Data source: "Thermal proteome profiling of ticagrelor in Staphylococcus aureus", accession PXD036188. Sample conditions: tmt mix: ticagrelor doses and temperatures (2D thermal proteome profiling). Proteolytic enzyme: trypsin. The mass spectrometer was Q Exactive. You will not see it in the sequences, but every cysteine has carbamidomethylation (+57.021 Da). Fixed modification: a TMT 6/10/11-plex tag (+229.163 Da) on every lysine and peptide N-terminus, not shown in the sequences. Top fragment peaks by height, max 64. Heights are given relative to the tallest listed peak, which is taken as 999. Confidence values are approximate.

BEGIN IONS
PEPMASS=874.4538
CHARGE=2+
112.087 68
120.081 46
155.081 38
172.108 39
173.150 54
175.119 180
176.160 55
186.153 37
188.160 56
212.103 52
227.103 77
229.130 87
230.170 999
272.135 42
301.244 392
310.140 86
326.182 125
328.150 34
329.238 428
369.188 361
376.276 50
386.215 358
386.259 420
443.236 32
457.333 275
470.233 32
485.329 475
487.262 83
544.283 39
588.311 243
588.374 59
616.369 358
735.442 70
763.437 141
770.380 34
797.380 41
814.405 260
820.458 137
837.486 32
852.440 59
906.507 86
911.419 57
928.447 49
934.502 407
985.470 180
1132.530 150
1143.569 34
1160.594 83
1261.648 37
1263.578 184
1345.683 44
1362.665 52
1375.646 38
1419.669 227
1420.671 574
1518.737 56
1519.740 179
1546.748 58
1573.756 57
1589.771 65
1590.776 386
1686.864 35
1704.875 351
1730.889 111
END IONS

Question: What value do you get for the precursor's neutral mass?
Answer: 1746.893 Da, found by subtracting 1.00728 from the m/z and multiplying the difference by 2.

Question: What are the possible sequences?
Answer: {"VGVMFGNPETTPGGR": "99%"}

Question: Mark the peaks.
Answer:
112.087  Imm-R-NH3
120.081  Imm-F
155.081  int PG
175.119  y1
212.103  int NP
227.103  int PE
230.170  cleaved tag
272.135  y3-NH3
301.244  a1
310.140  int PET-H2O
328.150  int PET
329.238  b1
369.188  y4-NH3
386.215  y4
386.259  b2
457.333  a3
470.233  y5-NH3
485.329  b3
487.262  y5
588.311  y6
588.374  a4
616.369  b4
735.442  a5
763.437  b5
797.380  y8-NH3
814.405  y8
820.458  b6
906.507  a7
911.419  y9-NH3
928.447  y9
934.502  b7
985.470  y10
1132.530  y11
1143.569  b9-NH3
1160.594  b9
1261.648  b10
1263.578  y12
1419.669  y14

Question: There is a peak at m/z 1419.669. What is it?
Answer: That peak, m/z 1419.669, is y14: the last 14 residues (GVMFGNPETTPGGR), charge 1+.

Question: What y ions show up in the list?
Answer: y1, y4, y5, y6, y8, y9, y10, y11, y12 and y14.

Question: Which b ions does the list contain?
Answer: b1, b2, b3, b4, b5, b6, b7, b9 and b10.

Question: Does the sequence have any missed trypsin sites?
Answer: No site was missed.